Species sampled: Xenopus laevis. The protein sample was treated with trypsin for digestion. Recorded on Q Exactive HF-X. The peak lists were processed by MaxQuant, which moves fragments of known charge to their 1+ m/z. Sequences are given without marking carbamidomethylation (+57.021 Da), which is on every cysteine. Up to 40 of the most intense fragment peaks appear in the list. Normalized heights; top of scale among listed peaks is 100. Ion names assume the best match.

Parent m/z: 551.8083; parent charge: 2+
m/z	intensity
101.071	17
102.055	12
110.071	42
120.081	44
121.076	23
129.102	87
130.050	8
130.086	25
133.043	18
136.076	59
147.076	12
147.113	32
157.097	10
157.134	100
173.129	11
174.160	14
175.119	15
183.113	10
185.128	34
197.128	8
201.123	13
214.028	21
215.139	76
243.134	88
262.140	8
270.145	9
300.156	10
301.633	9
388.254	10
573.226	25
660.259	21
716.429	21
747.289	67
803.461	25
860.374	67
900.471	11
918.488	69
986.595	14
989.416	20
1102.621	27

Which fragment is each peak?
157.134 (a(2)); 129.102 (y(1)-H2O); 918.488 (y(8)); 185.128 (b(2)); 147.113 (y(1)); 803.461 (y(7)); 130.086 (y(1)-NH3); 716.429 (y(6)); 101.071 (Imm-Q); 900.471 (y(8)-H2O); 300.156 (b(3)); 388.254 (y(3))

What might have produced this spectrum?
ALDSSLQQLK (confidence 0.99)